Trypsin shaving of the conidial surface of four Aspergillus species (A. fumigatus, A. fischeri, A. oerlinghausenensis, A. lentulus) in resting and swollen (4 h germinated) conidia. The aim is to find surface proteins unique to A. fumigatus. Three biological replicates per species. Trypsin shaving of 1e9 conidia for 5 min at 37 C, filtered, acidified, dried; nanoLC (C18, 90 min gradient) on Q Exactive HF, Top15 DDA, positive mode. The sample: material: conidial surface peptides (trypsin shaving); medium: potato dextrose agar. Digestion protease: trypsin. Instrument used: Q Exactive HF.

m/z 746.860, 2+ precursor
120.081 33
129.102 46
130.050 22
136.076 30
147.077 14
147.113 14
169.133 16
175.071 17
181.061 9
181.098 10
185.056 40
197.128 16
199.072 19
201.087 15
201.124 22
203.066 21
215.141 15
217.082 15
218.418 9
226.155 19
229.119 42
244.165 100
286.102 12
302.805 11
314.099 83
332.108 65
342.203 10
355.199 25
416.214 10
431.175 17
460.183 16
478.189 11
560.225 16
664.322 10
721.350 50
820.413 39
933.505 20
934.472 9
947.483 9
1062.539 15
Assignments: 147.11 (y1 +K); 244.17 (y2 +P); 664.32 (y6); 721.35 (y7 +G); 820.41 (y8 +V); 933.51 (y9 +I); 1062.54 (y10 +E); 203.07 (b2 +DS); 332.11 (b3 +E); 431.18 (b4 +V); 560.23 (b5 +E); 129.10 (y1-H2O); 226.16 (y2-H2O); 355.20 (y3-H2O); 185.06 (b2-H2O); 314.10 (b3-H2O); 175.07 (a2); 199.07 (internal SE-H2O); 201.12 (internal EV-CO); 217.08 (internal SE); 229.12 (internal EV); 342.20 (internal VEI); 120.08 (immonium F)
Shortlist: {"DSEVEIVGGSFEPK": "confident, 99%"}
Molecular formula: C65H101N15O25; Residues whose order the peaks leave open: D1-S2, G9-E12